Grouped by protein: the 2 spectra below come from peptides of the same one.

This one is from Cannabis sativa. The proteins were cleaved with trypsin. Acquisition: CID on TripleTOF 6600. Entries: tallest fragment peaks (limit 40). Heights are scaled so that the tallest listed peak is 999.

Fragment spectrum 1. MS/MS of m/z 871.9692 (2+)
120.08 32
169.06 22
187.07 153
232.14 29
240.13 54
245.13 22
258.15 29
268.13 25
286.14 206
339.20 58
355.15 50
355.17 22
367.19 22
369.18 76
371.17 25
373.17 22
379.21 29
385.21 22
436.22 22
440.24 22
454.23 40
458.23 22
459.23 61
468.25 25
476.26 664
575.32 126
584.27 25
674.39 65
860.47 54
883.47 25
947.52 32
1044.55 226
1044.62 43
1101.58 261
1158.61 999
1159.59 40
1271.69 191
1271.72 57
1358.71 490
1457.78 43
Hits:
  EGVVSLGGPSWVVPFGR - 99%
Fragment annotation: immonium F (120.08); b2-H2O (169.06); b2 (187.07); y2 (232.14); int. PF (245.13); a3 (258.15); b3-H2O (268.13); b3 (286.14); b4-H2O (367.19); y3 (379.21); b4 (385.21); b5-H2O (454.23); y4-NH3 (459.23); y4 (476.26); y5 (575.32); y6 (674.39); y7 (860.47); b10 (883.47); y8 (947.52); y9 (1044.55); y10 (1101.58); y11 (1158.61); y12 (1271.69); y13 (1358.71); y14 (1457.78)

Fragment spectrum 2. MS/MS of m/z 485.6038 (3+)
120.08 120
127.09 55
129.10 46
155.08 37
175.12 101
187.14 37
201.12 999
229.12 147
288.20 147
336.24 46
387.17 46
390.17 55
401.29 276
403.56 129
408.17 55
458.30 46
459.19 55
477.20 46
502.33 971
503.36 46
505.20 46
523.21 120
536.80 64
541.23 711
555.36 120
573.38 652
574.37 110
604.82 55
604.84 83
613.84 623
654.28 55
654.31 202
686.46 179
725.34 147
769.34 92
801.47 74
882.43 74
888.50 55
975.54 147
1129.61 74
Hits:
  DLPGPSSDLATLIR - 99%
Fragment annotation: int. PG-CO (127.09); int. PG (155.08); y1 (175.12); a2 (201.12); b2 (229.12); y2 (288.20); y3 (401.29); y4 (502.33); y10++ (536.80); int. PGPSSD (541.23); y5-H2O (555.36); y5 (573.38); y12-H2O++ (604.84); y12++ (613.84); b7 (654.31); y6 (686.46); b8 (769.34); b9 (882.43); y8 (888.50); y9 (975.54); y11 (1129.61)

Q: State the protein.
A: Peroxidase (A0A803QJ77).

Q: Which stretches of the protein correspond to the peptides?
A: EGVVSLGGPSWVVPFGR (106-122), DLPGPSSDLATLIR (136-149).

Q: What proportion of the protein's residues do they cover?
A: 11%, that is 31 of 292 residues.